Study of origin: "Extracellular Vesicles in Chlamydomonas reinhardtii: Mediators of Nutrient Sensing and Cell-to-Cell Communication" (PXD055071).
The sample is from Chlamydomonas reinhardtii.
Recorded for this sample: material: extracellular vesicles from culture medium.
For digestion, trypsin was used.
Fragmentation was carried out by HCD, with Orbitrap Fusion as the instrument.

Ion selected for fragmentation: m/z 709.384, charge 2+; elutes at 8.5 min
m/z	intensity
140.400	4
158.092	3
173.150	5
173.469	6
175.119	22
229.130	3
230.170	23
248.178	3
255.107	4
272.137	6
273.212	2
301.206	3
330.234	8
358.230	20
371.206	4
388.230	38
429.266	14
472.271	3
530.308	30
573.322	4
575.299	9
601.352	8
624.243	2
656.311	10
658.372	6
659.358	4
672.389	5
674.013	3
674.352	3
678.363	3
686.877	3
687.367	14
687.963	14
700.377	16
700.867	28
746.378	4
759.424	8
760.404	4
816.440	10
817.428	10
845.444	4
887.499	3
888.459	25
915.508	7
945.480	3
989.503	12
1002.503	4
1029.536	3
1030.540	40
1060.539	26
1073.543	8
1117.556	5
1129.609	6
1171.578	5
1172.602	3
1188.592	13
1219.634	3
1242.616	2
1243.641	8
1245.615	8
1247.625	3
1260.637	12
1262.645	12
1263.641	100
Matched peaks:
- 175.119: y1
- 530.308: y6
- 746.378: y8
- 845.444: y9
- 1060.539: y11
- 1117.556: y12
- 301.206: b1
- 358.230: b2
- 472.271: b3
- 573.322: b4
- 672.389: b5
- 888.459: b7
- 945.480: b8
- 1002.503: b9
- 1073.543: b10
- 1172.602: b11
- 1243.641: b12
- 158.092: y1-NH3
- 229.130: y2-NH3
- 273.212: a1
- 330.234: a2
- 700.377: precursor-H2O++
- 700.867: precursor-NH3++
- 230.170: cleaved tag
Best match: [+229.1629]-AGNTVTDGGAVAR
Confidence: high
Mods: a TMT 6/10/11-plex tag on the N-terminus | Chemical formula: C55[13C]4H101N18[15N]O21 | Calculated monoisotopic mass: 1416.7524 Da | Cleavages seen: 11 of 12 | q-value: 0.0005 | Protein's organism: Chlamydomonas reinhardtii | Observed mass: 1416.753 Da | Order not shown by the fragments: T6-D7